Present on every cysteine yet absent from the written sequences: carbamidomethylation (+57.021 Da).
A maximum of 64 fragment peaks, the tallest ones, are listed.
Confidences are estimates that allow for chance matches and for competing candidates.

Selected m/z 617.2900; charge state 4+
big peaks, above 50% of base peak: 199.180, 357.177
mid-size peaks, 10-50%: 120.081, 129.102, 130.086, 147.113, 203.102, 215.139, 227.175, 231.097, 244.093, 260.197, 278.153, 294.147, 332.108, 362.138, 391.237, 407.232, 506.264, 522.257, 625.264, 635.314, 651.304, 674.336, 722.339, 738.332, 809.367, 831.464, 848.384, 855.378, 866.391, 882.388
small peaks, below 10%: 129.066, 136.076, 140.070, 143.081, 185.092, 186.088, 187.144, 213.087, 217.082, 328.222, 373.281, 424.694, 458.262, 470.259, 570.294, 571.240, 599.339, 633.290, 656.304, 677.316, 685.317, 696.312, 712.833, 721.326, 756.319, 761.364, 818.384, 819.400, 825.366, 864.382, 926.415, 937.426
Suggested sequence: LLTEM[+15.9949]VMSHSQGGAAAGSSEDLMK
Estimated probability: 75%
Close rivals: LLTEMVM[+15.9949]SHSQGGAAAGSSEDLMK, probability 15%; LLTEMVMSHSQGGAAAGSSEDLM[+15.9949]K, probability 5%
Protein match: ADP-ribosylation factor-binding protein GGA1 (GGA1, Q9UJY5)
Protein's organism: Homo sapiens
Ion assignments (first sequence): 129.066 is int GA, 129.102 is y1-H2O+, 130.086 is y1-NH3+, 143.081 is int AA, 147.113 is y1+, 186.088 is int QG, 187.144 is int LT-CO, 199.180 is a2+, 203.102 is int TE-CO, 213.087 is int TE-H2O, 215.139 is int LT, 217.082 is int SE, 227.175 is b2+, 231.097 is int TE, 278.153 is y2+, 328.222 is b3+, 332.108 is int SED, 391.237 is y3+, 424.694 is y8-H2O++, 506.264 is y4+, 685.317 is b13-H2O++, 696.312 is y15-NH3++, 721.326 is b14-NH3++, 722.339 is y6+, 809.367 is y7+, 848.384 is y8-H2O+, 864.382 is b18-NH3++, 866.391 is y8+, 882.388 is y18++, 937.426 is y9+

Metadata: The specimen is from Homo sapiens. Proteins were cut into peptides with trypsin. Note that fragmentation was by HCD.